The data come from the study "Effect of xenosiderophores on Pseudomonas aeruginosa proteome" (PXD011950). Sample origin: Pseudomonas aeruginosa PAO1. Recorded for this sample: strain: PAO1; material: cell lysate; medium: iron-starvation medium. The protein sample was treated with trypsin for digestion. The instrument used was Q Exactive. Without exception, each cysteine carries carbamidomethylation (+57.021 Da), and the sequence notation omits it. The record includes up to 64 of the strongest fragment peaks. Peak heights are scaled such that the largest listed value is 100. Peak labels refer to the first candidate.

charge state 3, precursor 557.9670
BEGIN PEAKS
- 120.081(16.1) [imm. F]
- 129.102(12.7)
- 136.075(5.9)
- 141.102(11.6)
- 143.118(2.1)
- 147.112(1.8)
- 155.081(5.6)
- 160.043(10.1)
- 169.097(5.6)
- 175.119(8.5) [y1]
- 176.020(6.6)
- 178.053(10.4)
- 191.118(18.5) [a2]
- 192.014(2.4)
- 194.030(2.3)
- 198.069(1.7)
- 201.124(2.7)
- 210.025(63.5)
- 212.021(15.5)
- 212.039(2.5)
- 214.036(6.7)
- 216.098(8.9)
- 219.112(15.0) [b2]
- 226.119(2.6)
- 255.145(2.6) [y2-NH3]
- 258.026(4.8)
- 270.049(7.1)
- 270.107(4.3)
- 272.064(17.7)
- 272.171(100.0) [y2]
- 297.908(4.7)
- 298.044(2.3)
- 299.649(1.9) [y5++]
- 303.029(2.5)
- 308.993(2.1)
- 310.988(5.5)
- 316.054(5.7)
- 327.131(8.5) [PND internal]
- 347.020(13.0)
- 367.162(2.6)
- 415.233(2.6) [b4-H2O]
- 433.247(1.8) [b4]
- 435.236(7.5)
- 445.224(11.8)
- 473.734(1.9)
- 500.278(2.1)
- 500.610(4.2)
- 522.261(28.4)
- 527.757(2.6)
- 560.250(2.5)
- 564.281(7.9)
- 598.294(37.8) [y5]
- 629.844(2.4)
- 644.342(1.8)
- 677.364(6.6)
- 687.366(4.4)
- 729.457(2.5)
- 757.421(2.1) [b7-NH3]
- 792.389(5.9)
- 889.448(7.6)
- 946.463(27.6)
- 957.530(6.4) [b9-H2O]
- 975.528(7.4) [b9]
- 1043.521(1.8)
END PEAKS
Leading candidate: AFITVNKNSVPNDPR
How sure: 90%
Monoisotopic mass: 1670.8740 Da
Mass error: +3.1 ppm
From protein: Serine hydroxymethyltransferase 3 (glyA3, Q9HVI7)
Position in protein: 339-353
Taxon: Pseudomonas aeruginosa
Observed mass: 1670.879 Da